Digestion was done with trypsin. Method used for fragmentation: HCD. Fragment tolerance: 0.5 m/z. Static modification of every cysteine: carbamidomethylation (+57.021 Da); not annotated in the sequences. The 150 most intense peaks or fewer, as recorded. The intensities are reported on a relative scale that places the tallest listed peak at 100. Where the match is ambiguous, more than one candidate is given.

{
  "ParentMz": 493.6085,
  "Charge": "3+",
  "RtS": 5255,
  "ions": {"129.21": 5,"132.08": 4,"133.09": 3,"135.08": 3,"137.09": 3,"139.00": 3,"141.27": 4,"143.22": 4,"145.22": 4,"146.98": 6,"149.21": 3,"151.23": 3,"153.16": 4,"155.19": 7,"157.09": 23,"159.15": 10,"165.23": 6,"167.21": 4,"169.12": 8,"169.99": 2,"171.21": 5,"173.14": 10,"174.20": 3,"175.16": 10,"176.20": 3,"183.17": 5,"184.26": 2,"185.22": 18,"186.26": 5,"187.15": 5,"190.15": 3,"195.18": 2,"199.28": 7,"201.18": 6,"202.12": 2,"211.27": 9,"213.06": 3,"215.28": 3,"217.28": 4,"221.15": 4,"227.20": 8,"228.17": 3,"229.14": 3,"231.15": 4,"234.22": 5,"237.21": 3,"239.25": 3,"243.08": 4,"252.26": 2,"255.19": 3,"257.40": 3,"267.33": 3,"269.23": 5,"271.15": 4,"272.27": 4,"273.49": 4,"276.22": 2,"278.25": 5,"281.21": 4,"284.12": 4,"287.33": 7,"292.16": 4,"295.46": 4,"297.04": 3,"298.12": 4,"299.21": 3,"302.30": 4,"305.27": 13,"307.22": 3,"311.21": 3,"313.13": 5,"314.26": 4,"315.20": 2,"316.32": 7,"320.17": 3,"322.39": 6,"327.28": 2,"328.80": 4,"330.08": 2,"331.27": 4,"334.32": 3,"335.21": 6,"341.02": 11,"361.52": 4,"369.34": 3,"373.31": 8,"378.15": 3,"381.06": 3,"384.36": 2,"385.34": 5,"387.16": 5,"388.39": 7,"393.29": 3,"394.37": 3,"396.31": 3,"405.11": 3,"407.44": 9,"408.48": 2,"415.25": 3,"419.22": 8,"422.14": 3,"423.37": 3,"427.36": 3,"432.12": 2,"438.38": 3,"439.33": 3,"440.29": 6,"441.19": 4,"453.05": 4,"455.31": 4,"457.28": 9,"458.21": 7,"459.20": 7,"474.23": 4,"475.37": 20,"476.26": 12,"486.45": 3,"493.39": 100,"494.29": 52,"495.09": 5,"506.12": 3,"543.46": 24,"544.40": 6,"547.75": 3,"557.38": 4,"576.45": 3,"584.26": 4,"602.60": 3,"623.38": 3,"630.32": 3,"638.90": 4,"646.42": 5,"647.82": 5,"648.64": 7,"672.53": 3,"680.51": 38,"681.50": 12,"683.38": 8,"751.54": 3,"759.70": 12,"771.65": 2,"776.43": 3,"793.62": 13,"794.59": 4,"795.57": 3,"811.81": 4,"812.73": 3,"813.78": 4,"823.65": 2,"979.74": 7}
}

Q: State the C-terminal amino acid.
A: Arginine (R).

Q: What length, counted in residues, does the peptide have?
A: It has 13 residues.

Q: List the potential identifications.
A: LAEADWLHGVLVR
Confidence in the match: 99%

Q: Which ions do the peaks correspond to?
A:
- y1-18 or a2, 157.09
- immonium W, 159.15
- b2-18, 167.21
- y1, 175.16
- b2, 185.22
- y6(2+), 341.02
- y3-18, 369.34
- b4, 385.34
- y4, 486.45
- y5, 543.46
- y5 isotope, 544.40
- y6, 680.51
- y6 isotope, 681.50
- y7, 793.62
- y7 isotope, 794.59
- y8, 979.74

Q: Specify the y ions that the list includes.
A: y1, y4, y5, y6, y7 and y8.

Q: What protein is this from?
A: Endopeptidase IV-related protein (DR_2096, Q9RSM8), residues 80 to 92.

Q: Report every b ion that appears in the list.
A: b2 and b4.